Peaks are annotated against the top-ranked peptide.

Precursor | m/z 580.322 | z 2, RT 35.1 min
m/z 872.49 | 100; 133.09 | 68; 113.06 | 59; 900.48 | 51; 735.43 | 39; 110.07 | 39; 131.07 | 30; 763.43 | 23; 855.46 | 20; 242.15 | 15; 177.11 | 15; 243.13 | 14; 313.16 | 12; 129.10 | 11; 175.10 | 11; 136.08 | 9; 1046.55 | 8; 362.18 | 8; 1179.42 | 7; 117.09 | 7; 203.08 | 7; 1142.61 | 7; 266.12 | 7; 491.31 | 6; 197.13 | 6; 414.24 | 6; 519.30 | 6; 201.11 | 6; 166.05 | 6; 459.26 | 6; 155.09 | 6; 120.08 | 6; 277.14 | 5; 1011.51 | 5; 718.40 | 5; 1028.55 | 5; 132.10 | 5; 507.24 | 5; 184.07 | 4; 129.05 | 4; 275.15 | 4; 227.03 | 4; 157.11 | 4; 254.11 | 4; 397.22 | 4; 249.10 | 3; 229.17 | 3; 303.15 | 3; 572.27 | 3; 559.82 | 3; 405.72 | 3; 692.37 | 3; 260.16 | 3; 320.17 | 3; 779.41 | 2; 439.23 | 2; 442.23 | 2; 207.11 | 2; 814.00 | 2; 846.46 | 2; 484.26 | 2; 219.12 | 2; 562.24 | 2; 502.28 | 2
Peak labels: Imm-H at 110.07 | Imm-F at 120.08 | y1+ at 132.10 | Imm-Y at 136.08 | y2-H2O+ at 242.15 | y2-NH3+ at 243.13 | y2+ at 260.16 | b2-NH3+ at 303.15 | b2+ at 320.17 | y3+ at 397.22 | b7-NH3++ at 442.23 | a4+ at 491.31 | y8++ at 502.28 | b4+ at 519.30 | a6+ at 735.43 | b6+ at 763.43 | a7+ at 872.49 | b7+ at 900.48 | b8-NH3+ at 1011.51 | b8+ at 1028.55
Suggested sequence: RYKAPFHQL
Reliability: 0.99
Molecular formula: C55H82N16O12 | Share of listed intensity explained: 47% | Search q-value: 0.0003 | Residues whose order the peaks leave open: K3-A4, P5-F6

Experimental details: Sample organism: Homo sapiens. Conditions of this sample: material: lung tumor tissue; clinical group: non-small cell lung carcinoma; extract: MHC class I immunoprecipitation (W6/32), eluted peptides. Protease: none. Instrument: orbitrap.